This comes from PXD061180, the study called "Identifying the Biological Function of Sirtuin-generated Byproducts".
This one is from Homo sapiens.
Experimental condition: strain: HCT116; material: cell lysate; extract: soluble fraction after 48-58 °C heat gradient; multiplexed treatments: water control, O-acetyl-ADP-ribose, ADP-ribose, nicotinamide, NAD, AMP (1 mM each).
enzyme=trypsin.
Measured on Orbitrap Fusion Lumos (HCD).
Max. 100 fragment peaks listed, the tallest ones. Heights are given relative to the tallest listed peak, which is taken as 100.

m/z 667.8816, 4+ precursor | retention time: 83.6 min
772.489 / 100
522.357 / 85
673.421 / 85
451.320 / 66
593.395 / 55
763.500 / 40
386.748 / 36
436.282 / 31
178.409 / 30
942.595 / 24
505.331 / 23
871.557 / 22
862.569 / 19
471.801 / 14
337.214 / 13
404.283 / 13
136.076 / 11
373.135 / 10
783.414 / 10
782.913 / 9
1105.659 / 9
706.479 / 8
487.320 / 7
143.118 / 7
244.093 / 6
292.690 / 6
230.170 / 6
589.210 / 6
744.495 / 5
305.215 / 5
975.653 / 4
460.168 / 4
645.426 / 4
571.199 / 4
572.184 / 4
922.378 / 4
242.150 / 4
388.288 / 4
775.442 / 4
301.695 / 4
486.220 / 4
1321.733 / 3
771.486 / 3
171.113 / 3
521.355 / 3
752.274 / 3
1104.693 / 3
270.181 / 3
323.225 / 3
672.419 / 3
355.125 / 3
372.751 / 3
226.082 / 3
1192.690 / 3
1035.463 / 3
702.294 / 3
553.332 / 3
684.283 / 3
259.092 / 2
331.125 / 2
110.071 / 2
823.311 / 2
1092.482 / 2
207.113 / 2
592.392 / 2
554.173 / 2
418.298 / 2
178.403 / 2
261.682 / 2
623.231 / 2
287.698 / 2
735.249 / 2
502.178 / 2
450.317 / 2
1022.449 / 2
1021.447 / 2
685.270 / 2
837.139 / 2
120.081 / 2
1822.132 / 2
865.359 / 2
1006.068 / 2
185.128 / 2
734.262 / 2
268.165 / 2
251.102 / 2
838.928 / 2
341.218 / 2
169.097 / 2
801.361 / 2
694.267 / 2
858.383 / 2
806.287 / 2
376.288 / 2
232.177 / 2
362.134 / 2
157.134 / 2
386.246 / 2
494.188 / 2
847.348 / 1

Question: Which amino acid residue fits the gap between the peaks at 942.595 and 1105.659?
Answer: Taking the difference yields 163.064, in agreement with tyrosine (Y), residue mass 163.063.

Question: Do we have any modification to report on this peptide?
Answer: Yes. Mods: a TMTpro tag on the N-terminus and a TMTpro tag on K20.

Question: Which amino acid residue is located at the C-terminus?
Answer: Lysine, symbol K.

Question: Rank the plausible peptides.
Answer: [+304.2071]-VTPAVVAYSENEEIVGLAAK[+304.2071]
Confidence in the match: 99%

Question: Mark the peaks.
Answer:
- y1, 451.320
- y2, 522.357
- y2^2+, 261.682
- y3, 593.395
- y4, 706.479
- y5, 763.500
- y6, 862.569
- y7, 975.653
- y8, 1104.693
- b1, 404.283
- b2, 505.331
- b4, 673.421
- b5, 772.489
- b6, 871.557
- b7, 942.595
- b8, 1105.659
- b9, 1192.690
- b10, 1321.733
- b2-H2O, 487.320
- a1, 376.288
- a4, 645.426
- a5, 744.495
- int(AV-CO), 143.118
- int(LA-CO), 157.134
- int(PA), 169.097
- int(AV), 171.113
- int(LA), 185.128
- int(EN-H2O), 226.082
- int(GLA), 242.150
- int(EN), 244.093
- int(YS), 251.102
- int(EE), 259.092
- int(PAV), 268.165
- int(AVV), 270.181
- int(SEN), 331.125
- int(AVVA), 341.218
- int(ENE-H2O), 355.125
- int(ENE), 373.135
- int(SENE), 460.168
- int(NEEI), 486.220
- int(YSEN), 494.188
- int(ENEE), 502.178
- immonium Y, 136.076
- cleaved tag, 305.215

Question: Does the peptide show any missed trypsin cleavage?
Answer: None.